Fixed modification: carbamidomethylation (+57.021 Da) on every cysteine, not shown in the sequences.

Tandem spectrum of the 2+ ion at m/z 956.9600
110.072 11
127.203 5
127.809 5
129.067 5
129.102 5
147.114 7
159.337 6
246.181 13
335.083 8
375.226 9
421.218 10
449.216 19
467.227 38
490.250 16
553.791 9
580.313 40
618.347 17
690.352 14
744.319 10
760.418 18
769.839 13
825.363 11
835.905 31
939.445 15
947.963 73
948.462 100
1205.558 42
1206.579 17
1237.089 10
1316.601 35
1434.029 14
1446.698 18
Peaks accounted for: 147.114 y1 +K | 246.181 y2 +V | 375.226 y3 +E | 490.250 y4 +D | 618.347 y5 +K | 760.418 y7 +AA | 1205.558 y11 | 1446.698 y13 +LQ | 835.905 y15^2 +SH | 467.227 b4 | 580.313 b5 +L | 129.102 y1-H2O | 1316.601 y12-NH3 | 449.216 b4-H2O | 690.352 b6-H2O | 825.363 b15-H2O^2 | 947.963 precursor-H2O^2 | 948.462 precursor-NH3^2 | 110.072 immonium H
Best match: ELSHLQSENDAAKDEVK - good
Error: -6.2 ppm | Explained intensity: 80% | Bonds covered: 10 of 16 | Protein: Kinesin heavy chain isoform 5A (KIF5A, Q12840) | Organism: Homo sapiens | Order taken from the database: E1-L2, S3-H4, S7-D10

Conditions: Material from Homo sapiens was analysed. Proteolysis: trypsin. These are HCD spectra.